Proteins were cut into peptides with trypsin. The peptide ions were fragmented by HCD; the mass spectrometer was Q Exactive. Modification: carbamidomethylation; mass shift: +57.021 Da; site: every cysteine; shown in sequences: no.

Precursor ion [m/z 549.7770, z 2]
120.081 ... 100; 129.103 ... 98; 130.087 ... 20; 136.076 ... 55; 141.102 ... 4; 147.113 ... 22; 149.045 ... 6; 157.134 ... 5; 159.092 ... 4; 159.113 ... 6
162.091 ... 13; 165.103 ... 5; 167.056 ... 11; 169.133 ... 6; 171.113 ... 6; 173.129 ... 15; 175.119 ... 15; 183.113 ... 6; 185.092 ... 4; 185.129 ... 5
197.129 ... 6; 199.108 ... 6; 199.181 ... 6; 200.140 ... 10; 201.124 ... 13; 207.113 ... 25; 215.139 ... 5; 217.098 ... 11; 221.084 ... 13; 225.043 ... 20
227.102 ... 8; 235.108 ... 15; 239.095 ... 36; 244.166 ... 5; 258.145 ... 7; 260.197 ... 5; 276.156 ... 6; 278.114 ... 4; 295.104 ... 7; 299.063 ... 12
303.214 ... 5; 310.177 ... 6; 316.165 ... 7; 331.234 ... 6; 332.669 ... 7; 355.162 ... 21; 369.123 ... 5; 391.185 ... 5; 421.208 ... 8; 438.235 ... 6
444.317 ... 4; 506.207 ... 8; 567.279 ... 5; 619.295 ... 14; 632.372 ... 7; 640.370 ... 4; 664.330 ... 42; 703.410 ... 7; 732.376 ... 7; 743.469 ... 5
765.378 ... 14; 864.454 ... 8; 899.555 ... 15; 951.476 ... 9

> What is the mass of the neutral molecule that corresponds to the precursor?
By the relation M = (m/z − 1.00728) × 2, M is 1097.539 Da.

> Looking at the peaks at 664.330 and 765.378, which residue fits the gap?
The gap is 101.048, which matches threonine (T), residue mass 101.048.

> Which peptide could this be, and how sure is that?
FSVTPEQYK
Confidence in the match: 99%

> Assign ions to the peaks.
{"F immonium": 120.081, "y1-H2O": 129.103, "y1-NH3": 130.087, "Y immonium": 136.076, "y1": 147.113, "int(TP-CO)": 171.113, "int(VT-CO)": 173.129, "int(VT-H2O)": 183.113, "int(TP)": 199.108, "int(VT)": 201.124, "a2": 207.113, "b2-H2O": 217.098, "int(PE)": 227.102, "b2": 235.108, "y2": 310.177, "b3-H2O": 316.165, "y5++": 332.669, "int(PEQ)": 355.162, "y3-NH3": 421.208, "y3": 438.235, "y4": 567.279, "y5": 664.330, "y6": 765.378, "y7": 864.454, "y8": 951.476}

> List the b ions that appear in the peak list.
b2.

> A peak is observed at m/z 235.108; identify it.
Identity of m/z 235.108: b2 - the first 2 residues (FS), charge 1+.

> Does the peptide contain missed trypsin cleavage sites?
It has none.